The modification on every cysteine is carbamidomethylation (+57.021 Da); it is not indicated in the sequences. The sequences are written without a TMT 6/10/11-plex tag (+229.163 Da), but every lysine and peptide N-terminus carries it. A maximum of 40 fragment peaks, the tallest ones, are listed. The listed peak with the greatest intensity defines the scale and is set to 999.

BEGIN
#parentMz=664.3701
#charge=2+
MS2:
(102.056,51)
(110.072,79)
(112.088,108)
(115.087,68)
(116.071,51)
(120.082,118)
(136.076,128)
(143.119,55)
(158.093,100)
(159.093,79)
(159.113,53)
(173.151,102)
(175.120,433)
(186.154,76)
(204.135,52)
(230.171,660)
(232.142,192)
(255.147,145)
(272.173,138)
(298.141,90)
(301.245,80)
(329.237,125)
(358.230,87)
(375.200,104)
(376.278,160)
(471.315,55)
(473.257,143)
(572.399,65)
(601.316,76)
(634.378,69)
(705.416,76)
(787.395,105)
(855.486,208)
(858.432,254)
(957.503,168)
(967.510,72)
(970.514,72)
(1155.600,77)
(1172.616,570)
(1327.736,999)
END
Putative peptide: QDAGWAVVPR, confident
PTMs: only the fixed ones
Calculated monoisotopic mass: 1326.7247 Da
Explained intensity: 60%
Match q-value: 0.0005
Source protein: ATP phosphoribosyltransferase regulatory subunit (hisZ, Q0K971)
Location: 374-383
Measured neutral mass: 1326.726 Da
Stretches of unproven order: A3-G4
Peaks accounted for:
175.120 y1
272.173 y2
855.486 y8
970.514 y9
358.230 b1
473.257 b2
601.316 b4
787.395 b5
858.432 b6
957.503 b7
158.093 y1-NH3
255.147 y2-NH3
1327.736 precursor
112.088 R-NH3 immonium
159.093 W immonium
230.171 cleaved tag

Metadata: Sample organism: Cupriavidus necator H16. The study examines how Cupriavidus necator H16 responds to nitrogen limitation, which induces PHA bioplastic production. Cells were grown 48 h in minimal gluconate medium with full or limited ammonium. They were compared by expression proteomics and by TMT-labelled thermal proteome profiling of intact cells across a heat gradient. Sample details: strain: H16; material: cells. The peptides result from digestion with trypsin. Acquisition instrument: Q Exactive. Where isotope peaks gave a fragment's charge, it was converted to its singly charged m/z.